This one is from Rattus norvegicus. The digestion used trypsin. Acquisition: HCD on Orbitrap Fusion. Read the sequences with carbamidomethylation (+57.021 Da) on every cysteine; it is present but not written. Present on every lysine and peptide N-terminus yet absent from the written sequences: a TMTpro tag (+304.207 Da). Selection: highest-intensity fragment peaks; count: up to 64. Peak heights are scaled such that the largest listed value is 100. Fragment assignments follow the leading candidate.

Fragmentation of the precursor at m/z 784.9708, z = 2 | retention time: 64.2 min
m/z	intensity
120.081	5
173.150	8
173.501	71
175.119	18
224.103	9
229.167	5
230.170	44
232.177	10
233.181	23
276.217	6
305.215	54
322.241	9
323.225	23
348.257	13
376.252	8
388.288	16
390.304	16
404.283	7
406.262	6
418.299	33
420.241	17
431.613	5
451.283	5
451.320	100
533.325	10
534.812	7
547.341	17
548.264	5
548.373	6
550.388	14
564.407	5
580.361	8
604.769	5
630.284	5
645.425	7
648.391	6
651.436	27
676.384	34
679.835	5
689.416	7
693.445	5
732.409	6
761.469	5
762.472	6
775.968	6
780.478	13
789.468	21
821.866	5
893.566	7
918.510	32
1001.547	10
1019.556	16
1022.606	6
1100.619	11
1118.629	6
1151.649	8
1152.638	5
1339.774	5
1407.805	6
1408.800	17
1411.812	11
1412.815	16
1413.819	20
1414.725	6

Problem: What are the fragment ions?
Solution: 451.320 -> y1, 305.215 -> tag ion, 676.384 -> b3, 418.299 -> b1, 918.510 -> b5, 651.436 -> y3, 789.468 -> b4, 547.341 -> b2, 1019.556 -> b6, 390.304 -> a1, 550.388 -> y2, 780.478 -> y4, 1100.619 -> b7-18, 1001.547 -> b6-18, 1151.649 -> y7, 893.566 -> y5, 1118.629 -> b7, 762.472 -> y4-18, 775.968 -> precursor-18(2+), 648.391 -> a3, 1022.606 -> y6, 761.469 -> a4

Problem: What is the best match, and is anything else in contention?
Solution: LEEIETVK
Match probability: 99%

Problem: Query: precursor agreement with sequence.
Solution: m/z (calc) = 784.9732; error = -3.0 ppm.